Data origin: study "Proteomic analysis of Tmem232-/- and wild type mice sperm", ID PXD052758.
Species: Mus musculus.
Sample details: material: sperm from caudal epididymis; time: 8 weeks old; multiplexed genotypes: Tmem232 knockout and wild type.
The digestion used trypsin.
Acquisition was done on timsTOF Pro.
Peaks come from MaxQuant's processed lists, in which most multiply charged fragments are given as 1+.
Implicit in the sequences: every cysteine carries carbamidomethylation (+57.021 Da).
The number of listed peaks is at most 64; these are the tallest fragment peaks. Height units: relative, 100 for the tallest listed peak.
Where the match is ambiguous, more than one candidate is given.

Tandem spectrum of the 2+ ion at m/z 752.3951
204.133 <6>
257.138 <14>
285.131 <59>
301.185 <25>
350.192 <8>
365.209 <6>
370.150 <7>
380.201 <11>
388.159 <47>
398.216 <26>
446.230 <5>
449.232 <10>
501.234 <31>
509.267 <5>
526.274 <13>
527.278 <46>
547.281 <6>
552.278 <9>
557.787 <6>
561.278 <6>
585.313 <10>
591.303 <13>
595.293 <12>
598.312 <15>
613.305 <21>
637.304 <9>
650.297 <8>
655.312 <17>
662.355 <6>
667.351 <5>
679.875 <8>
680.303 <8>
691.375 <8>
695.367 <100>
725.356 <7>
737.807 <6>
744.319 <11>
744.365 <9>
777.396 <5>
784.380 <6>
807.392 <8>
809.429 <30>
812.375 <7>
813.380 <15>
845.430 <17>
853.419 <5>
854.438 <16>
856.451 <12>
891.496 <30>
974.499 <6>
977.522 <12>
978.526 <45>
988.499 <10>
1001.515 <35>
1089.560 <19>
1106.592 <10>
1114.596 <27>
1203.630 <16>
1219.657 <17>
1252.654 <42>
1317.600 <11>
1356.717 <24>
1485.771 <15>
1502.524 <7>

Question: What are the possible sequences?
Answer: FHIQSPVPAPEPGK
Chance of being right: 90%

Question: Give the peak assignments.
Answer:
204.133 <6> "y2"
257.138 <14> "a2"
285.131 <59> "b2"
301.185 <25> "y3"
350.192 <8> "none"
365.209 <6> "none"
370.150 <7> "none"
380.201 <11> "b3-H2O"
388.159 <47> "none"
398.216 <26> "b3"
446.230 <5> "none"
449.232 <10> "none"
501.234 <31> "none"
509.267 <5> "y5-H2O"
526.274 <13> "b4"
527.278 <46> "y5"
547.281 <6> "none"
552.278 <9> "none"
557.787 <6> "none"
561.278 <6> "none"
585.313 <10> "a5"
591.303 <13> "none"
595.293 <12> "b5-H2O"
598.312 <15> "y6"
613.305 <21> "b5"
637.304 <9> "none"
650.297 <8> "none"
655.312 <17> "none"
662.355 <6> "none"
667.351 <5> "none"
679.875 <8> "none"
680.303 <8> "none"
691.375 <8> "none"
695.367 <100> "y7"
725.356 <7> "none"
737.807 <6> "none"
744.319 <11> "none"
744.365 <9> "none"
777.396 <5> "y8-NH3"
784.380 <6> "none"
807.392 <8> "none"
809.429 <30> "b7"
812.375 <7> "none"
813.380 <15> "none"
845.430 <17> "none"
853.419 <5> "none"
854.438 <16> "none"
856.451 <12> "none"
891.496 <30> "y9"
974.499 <6> "none"
977.522 <12> "b9"
978.526 <45> "y10"
988.499 <10> "none"
1001.515 <35> "none"
1089.560 <19> "y11-NH3"
1106.592 <10> "y11"
1114.596 <27> "none"
1203.630 <16> "none"
1219.657 <17> "y12"
1252.654 <42> "none"
1317.600 <11> "none"
1356.717 <24> "y13"
1485.771 <15> "none"
1502.524 <7> "none"

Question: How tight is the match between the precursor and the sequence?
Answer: From the calculated m/z, 752.4014, an error of -8.3 ppm follows.

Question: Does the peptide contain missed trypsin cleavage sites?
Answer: None were missed.

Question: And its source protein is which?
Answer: Laminin subunit alpha-5 (Lama5, Q61001), residues 2766 to 2779 (other genes whose proteins hold it: 1).

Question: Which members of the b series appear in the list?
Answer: b2, b3, b4, b5, b7 and b9.